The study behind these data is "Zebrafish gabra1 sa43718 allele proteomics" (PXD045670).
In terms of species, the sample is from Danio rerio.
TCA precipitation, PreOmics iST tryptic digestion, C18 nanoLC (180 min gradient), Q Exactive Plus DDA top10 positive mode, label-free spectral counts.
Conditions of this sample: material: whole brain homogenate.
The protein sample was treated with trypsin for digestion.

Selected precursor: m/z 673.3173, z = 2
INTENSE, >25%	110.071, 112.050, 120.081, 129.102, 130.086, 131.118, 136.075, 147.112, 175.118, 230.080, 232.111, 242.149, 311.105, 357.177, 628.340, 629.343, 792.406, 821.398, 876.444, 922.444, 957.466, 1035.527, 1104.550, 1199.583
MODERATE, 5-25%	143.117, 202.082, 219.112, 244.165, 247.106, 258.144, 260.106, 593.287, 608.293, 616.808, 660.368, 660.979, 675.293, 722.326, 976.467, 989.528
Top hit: YM(+15.99)LTVENSSGTK - confident
Intensity explained: 33%
Cleavages seen: 6 of 11
Observed mass: 1344.620 Da
Assignments: 129.10 y1-H2O; 130.09 y1-NH3; 136.08 imm. Y; 147.11 y1; 247.11 b2-CH4SO; 311.11 b2; 593.29 y6; 722.33 y7; 821.40 y8; 922.44 y9; 1035.53 y10